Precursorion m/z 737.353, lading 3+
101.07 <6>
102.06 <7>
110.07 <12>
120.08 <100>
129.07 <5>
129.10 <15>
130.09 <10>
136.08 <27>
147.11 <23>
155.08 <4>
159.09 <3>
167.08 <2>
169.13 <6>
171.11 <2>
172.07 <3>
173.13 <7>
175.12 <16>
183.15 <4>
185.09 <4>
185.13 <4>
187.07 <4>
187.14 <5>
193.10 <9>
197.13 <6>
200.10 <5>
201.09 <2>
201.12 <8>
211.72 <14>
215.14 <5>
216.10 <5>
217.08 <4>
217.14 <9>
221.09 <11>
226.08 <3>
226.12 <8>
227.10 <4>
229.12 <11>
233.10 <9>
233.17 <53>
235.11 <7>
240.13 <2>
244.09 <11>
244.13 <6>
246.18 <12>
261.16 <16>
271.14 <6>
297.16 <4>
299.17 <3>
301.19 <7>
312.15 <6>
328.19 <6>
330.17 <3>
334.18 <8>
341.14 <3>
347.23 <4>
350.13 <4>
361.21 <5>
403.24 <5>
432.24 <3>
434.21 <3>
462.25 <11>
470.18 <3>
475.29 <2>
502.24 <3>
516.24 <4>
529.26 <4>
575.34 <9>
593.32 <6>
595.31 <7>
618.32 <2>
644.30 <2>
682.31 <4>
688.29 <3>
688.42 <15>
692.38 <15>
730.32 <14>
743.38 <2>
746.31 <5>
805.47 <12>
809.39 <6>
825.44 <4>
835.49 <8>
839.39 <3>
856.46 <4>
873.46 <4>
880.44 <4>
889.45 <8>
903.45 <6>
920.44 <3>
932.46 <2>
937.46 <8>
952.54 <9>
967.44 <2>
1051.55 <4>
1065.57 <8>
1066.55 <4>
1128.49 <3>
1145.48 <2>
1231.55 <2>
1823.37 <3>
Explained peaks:
- 147.11: y1
- 246.18: y2
- 347.23: y3
- 462.25: y4
- 575.34: y5
- 688.42: y6
- 835.49: y7
- 839.39: y14 2+
- 261.16: b2
- 688.29: b12 2+
- 129.10: y1-H2O
- 130.09: y1-NH3
- 516.24: b5-NH3
- 1128.49: b10-NH3
- 233.17: a2
- 312.15: int(LDT-H2O)
- 330.17: int(LDT)
- 101.07: imm. Q
- 102.06: imm. E
- 110.07: imm. H
- 120.08: imm. F
ID: LFNGTHMESQDDFLLDTVK
Conf.: 99%
Mods: none | Monoisotopic mass: 2209.0361 Da | Matched intensity: 41% | Bonds covered: 9 of 18 | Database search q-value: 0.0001 | Stretches of unproven order: L1-F2, N3-T5, H6-D12

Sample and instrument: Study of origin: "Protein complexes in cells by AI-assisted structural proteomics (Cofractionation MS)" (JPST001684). Sample organism: Bacillus subtilis subsp. subtilis str. 168. Conditions of this sample: strain: 168. Enzyme used for proteolysis: trypsin. Instrument = Q Exactive.